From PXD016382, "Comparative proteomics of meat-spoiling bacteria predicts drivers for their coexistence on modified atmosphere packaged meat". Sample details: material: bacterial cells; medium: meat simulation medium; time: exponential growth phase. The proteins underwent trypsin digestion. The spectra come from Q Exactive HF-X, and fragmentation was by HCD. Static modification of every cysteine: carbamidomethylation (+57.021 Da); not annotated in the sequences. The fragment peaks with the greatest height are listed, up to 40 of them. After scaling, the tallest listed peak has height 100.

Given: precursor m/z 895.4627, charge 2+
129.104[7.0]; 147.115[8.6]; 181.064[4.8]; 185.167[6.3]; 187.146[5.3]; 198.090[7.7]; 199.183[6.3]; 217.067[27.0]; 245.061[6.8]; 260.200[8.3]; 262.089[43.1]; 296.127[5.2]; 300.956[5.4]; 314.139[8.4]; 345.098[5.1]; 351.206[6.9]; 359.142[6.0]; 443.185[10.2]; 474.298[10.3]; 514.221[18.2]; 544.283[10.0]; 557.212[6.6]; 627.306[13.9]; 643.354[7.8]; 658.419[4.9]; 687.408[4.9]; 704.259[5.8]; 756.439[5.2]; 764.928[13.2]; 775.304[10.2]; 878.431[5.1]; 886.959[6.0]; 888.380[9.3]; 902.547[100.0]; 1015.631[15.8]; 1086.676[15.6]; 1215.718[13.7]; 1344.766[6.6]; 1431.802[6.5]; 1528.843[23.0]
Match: M[+15.9949]NPSEEAIPFAIDVLK
Conf.: 0.90
Not ruled out: none close
PTMs: oxidation on M1
Theoretical neutral mass: 1788.8968 Da
Precursor mass error: +7.9 ppm
Share of listed intensity explained: 83%
From protein: N-acetyldiaminopimelate deacetylase (CKN69_12905, A0A7Z8CWR7)
Order taken from the database: M1-N2, P9-F10, A11-I12, D13-V14
Marked peaks: y1-H2O 129.104, y1 147.115, b2-CH4SO 198.090, b2-NH3 245.061, y2 260.200, b2 262.089, internal PSE-H2O 296.127, internal PSE 314.139, b3 359.142, internal PSEE 443.185, y4 474.298, internal PSEEA 514.221, internal PFAID 544.283, b5-H2O 557.212, internal PSEEAI 627.306, internal PFAIDV 643.354, y6 658.419, b6 704.259, y14^2+ 764.928, b7 775.304, precursor-NH3^2+ 886.959, b8 888.380, y8 902.547, y9 1015.631, y10 1086.676, y11 1215.718, y12 1344.766, y13 1431.802, y14 1528.843